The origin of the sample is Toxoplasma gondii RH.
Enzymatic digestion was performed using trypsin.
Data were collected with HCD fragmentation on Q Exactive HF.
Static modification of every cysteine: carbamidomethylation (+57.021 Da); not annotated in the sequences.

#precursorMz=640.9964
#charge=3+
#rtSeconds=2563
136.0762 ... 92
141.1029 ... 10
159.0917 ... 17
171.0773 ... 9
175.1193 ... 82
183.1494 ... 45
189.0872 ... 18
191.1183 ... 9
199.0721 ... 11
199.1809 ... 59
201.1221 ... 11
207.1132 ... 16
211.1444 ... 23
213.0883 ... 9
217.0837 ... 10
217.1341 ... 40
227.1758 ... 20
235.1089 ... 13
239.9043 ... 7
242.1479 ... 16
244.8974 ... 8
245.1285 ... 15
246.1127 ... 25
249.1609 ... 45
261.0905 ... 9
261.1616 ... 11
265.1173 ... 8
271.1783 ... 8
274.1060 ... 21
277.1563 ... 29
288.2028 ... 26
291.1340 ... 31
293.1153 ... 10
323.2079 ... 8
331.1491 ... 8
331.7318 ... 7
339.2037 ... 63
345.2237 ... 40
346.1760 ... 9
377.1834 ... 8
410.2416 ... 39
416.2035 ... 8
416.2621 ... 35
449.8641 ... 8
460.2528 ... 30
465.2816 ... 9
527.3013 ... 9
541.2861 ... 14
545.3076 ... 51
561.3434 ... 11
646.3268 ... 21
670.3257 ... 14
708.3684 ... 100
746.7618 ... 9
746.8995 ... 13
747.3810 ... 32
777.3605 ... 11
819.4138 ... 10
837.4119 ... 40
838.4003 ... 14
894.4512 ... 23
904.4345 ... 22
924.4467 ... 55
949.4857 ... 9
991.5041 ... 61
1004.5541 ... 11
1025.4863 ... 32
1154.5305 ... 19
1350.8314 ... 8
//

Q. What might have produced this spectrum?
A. LLPLQAMETSEYEQLR (99%)

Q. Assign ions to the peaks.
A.
Y immonium	136.0762
internal-TS-H2O	171.0773
y1	175.1193
internal-LP-CO	183.1494
internal-TS	189.0872
internal-SE-H2O	199.0721
a2	199.1809
internal-LP	211.1444
internal-SE	217.0837
b2	227.1758
internal-LQ	242.1479
internal-ME	261.0905
internal-EY-CO	265.1173
y2-NH3	271.1783
y2	288.2028
internal-EY	293.1153
internal-PLQ	339.2037
y5-NH3++	346.1760
internal-PLQA	410.2416
y3	416.2621
y4-H2O	527.3013
y4	545.3076
internal-PLQAME	670.3257
y5	708.3684
y6	837.4119
y7	924.4467
y8	1025.4863
y9	1154.5305

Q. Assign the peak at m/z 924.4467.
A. Peak m/z 924.4467 -> y7: the last 7 residues (SEYEQLR), charge 1+.

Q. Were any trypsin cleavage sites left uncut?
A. No site was missed.